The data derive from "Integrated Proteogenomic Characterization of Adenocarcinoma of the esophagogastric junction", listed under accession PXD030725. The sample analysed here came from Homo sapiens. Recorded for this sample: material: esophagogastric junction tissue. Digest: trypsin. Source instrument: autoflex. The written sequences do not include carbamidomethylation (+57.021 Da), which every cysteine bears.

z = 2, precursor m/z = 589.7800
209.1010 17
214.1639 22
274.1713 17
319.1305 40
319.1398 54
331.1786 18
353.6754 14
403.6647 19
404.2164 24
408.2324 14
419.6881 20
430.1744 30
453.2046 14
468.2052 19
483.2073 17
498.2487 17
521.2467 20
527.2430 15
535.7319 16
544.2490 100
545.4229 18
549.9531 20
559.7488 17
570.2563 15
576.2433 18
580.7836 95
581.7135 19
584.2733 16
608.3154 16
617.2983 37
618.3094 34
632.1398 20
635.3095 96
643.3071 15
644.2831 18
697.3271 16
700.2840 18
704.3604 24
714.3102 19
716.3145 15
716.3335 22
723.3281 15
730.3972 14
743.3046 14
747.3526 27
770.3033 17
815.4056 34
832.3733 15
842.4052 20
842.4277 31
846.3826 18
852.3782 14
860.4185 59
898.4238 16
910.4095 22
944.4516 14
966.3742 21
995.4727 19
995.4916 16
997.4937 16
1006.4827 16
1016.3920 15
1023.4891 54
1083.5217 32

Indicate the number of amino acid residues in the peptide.
Its length is 10 residues.

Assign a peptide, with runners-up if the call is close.
HPEATVPQYH (confidence 0.99)

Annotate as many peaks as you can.
544.2490 is y4+; 635.3095 is b6+; 580.7836 is prec-H2O++; 860.4185 is b8+; 319.1398 is y2+; 1023.4891 is b9+; 617.2983 is b6-H2O+; 815.4056 is y7+; 430.1744 is y3-NH3+; 521.2467 is y9++; 842.4052 is b8-H2O+; 1006.4827 is b9-NH3+; 995.4916 is a9+; 643.3071 is y5+; 944.4516 is y8+